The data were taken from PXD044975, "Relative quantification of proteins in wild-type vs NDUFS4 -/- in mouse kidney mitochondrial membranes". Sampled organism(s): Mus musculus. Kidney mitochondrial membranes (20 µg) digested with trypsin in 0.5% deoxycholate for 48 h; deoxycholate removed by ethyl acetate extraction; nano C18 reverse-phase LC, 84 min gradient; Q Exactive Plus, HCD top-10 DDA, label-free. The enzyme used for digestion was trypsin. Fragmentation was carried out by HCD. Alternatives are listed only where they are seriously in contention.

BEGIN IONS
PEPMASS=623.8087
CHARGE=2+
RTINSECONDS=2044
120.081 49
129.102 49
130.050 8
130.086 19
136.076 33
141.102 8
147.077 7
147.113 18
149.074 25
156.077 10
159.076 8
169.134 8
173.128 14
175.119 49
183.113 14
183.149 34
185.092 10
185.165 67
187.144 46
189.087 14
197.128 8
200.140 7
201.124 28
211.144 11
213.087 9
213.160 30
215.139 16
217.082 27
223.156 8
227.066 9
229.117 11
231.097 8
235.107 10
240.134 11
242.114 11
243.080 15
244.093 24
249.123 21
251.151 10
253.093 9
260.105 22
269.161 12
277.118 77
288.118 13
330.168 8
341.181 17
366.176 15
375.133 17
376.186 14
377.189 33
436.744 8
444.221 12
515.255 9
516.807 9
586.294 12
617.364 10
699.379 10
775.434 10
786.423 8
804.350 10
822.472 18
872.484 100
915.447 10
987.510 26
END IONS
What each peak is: 175.119 -> y1, 243.080 -> b2-NH3, 260.105 -> b2, 375.133 -> b3, 436.744 -> y8++, 617.364 -> y5, 775.434 -> y7, 872.484 -> y8, 987.510 -> y9
Rank 1: MQDPSASLLER (prob. 99%)
Mods: none | Molecular formula: C51H87N15O19S | Calculated mass: 1245.6023 Da | Precursor error: +0.4 ppm | Share of listed intensity explained: 20% | Bond coverage: 5 of 10 | Protein: Peroxisomal carnitine O-octanoyltransferase (Crot, Q9DC50) | Organism: Mus musculus | Precursor neutral mass: 1245.603 Da | Order not fixed by the main ion series: M1-Q2, S5-A6, S7-E10